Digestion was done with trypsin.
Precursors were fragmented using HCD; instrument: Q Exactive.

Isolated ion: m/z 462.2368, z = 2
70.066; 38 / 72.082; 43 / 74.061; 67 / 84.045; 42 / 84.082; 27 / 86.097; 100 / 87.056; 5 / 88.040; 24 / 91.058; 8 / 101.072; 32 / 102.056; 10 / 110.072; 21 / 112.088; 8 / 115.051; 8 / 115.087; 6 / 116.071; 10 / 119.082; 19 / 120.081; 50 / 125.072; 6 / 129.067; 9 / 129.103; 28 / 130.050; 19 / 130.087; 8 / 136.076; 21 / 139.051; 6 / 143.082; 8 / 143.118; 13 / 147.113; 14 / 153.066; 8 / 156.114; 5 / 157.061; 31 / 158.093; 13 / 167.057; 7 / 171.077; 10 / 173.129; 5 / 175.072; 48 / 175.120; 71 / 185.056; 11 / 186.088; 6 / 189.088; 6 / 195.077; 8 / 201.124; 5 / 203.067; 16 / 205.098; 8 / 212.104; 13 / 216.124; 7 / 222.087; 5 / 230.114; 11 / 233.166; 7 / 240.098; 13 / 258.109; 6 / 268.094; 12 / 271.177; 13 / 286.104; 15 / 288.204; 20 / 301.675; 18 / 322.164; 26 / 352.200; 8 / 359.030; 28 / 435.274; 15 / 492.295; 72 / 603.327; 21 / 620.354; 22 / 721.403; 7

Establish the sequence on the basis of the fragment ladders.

Since the precursor at m/z 462.2368 has charge 2+, its neutral mass is 922.459 Da.

Start at 19.018 (water plus a proton) and follow the y series from the C-terminus:
y1 175.120: +156.102 = R
y2 288.204: +113.084 = L/I
y3 435.274: +147.070 = F
y4 492.295: +57.021 = G
y5 620.354: +128.059 = Q
y6 721.403: +101.049 = T
Last y -> MH+ (whole peptide): 202.06 = a gap that may be A + M, or D + S (this step gives no order)

That gives [202.06 Da]TQGFLR; these steps do not settle the rest. Any L could be I.

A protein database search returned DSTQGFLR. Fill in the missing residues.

Gap 202.06 -> DS (202.059)
Whole peptide: calculated 922.451 Da, measured 922.459.

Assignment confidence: 99%
Matched peaks:
imm T	74.061
imm Q-NH3	84.045
imm L/I	86.097
a1	88.040
imm Q	101.072
imm R-NH3	112.088
imm F	120.081
y1-NH3	158.093
int. ST-H2O	171.077
a2	175.072
y1	175.120
b2-H2O	185.056
int. QG	186.088
int. ST	189.088
b2	203.067
int. GF	205.098
int. TQ-H2O	212.104
int. TQ	230.114
y2-NH3	271.177
b3-H2O	286.104
y2	288.204
y6-H2O++	352.200
y3	435.274
y4	492.295
y5-NH3	603.327
y5	620.354
y6	721.403